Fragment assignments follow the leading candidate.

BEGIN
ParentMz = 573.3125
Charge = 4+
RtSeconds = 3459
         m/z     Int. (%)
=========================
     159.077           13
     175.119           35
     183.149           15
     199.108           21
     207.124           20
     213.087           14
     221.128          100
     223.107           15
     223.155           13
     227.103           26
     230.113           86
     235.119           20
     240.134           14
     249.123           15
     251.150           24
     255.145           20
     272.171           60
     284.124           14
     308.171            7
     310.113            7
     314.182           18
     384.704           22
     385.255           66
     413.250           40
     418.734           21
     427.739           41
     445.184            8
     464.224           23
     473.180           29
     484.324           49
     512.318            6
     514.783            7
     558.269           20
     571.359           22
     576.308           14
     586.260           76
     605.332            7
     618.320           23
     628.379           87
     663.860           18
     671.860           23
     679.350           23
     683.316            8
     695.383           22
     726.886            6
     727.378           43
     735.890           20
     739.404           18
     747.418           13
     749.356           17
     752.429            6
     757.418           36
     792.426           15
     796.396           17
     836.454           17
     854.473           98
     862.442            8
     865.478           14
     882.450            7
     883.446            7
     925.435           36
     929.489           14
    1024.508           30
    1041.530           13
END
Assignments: 175.119 = y1, 199.108 = internal PE-CO, 223.155 = internal HL-CO, 227.103 = internal PE, 251.150 = internal HL, 255.145 = y2-NH3, 272.171 = y2, 284.124 = internal PEG, 308.171 = internal GHL, 310.113 = internal DGH, 314.182 = internal K(+114.04)A, 385.255 = y3, 413.250 = internal VK(+114.04)A, 418.734 = y8-H2O(2+), 427.739 = y8(2+), 445.184 = a4, 473.180 = b4, 484.324 = y4, 512.318 = internal VK(+114.04)AV, 558.269 = a5, 571.359 = y5, 586.260 = b5, 628.379 = y6, 683.316 = b6, 739.404 = y7-H2O, 752.429 = internal PIEVK(+114.04)A, 757.418 = y7, 796.396 = b7, 836.454 = y8-H2O, 854.473 = y8, 925.435 = b8, 1024.508 = b9
Top candidate: YDGHLPIEVK(+114.04)AVPEGSVIPR, near certain, 99%
Elemental formula: C103H164N28O31
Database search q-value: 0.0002
Protein match: Nicotinamide phosphoribosyltransferase (Nampt, Q99KQ4)
Species: Mus musculus
Precursor neutral mass: 2289.221 Da
Residues whose order the peaks leave open: Y1-H4, K10-V12

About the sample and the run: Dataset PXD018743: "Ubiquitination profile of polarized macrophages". The origin of the sample is Mus musculus. Recorded for this sample: material: macrophages; treatment: interleukin-4; extract: K-ε-GG ubiquitin remnant peptide enrichment. Digested with trypsin. Recorded with HCD fragmentation (instrument: Q Exactive).